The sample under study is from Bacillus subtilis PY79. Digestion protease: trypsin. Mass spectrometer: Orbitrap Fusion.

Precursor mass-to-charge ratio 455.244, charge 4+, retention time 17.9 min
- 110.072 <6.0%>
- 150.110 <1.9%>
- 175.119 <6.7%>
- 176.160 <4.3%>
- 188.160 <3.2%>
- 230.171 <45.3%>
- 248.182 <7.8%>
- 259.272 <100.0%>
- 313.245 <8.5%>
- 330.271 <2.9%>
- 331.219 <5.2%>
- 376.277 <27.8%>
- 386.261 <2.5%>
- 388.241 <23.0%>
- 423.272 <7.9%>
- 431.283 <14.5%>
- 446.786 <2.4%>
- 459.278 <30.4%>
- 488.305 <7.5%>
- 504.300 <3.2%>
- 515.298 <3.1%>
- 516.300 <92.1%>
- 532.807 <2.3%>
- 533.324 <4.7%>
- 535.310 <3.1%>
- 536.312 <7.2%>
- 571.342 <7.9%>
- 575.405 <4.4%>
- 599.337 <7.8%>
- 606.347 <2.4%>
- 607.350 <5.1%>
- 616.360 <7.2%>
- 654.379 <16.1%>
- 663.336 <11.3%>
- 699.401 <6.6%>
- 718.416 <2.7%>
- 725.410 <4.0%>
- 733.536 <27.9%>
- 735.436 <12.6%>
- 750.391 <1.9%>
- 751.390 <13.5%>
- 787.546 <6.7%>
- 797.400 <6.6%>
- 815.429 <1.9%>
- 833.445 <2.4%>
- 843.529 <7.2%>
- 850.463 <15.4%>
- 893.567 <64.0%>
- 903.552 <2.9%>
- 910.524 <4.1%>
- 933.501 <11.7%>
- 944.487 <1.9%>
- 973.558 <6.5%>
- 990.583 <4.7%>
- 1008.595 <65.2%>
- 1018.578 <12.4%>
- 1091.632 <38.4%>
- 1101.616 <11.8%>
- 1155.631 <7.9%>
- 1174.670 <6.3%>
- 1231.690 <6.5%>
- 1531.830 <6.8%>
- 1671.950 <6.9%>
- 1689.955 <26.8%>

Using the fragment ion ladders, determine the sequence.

Precursor (4+) at m/z 455.244: neutral mass 1816.947 Da.

For the y series, read from the C-terminus and start from water plus a proton (19.018):
y1 376.277: +357.259 = K(+229.16)
y2 733.536: +357.259 = K(+229.16)
y3 893.567: +160.031 = C(+57.02)
y4 1008.595: +115.028 = D
y5 1155.631: +147.036 = M(+15.99)
What remains between the final y ion and the whole peptide (MH+)? 662.32 = a gap (residues unknown)

b series, read from the N-terminus, beginning at a proton (1.007):
b1 331.219: +330.212 = T with the terminal +229.16
b2 388.241: +57.022 = G
b3 459.278: +71.037 = A
b4 516.300: +57.022 = G
b5 663.336: +147.036 = M(+15.99)

So the match is (tmt)-TGAGM(ox)M(ox)DC(cam)K(tmt)K(tmt), and its mass works out to 1816.945 Da.

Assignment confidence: confident, 99%
Fragment assignments: 230.171 = cleaved tag | 331.219 = b1+ | 376.277 = y1+ | 388.241 = b2+ | 431.283 = a3+ | 459.278 = b3+ | 488.305 = a4+ | 516.300 = b4+ | 599.337 = b5-CH4SO+ | 663.336 = b5+ | 733.536 = y2+ | 893.567 = y3+ | 990.583 = y4-H2O+ | 1008.595 = y4+ | 1091.632 = y5-CH4SO+ | 1155.631 = y5+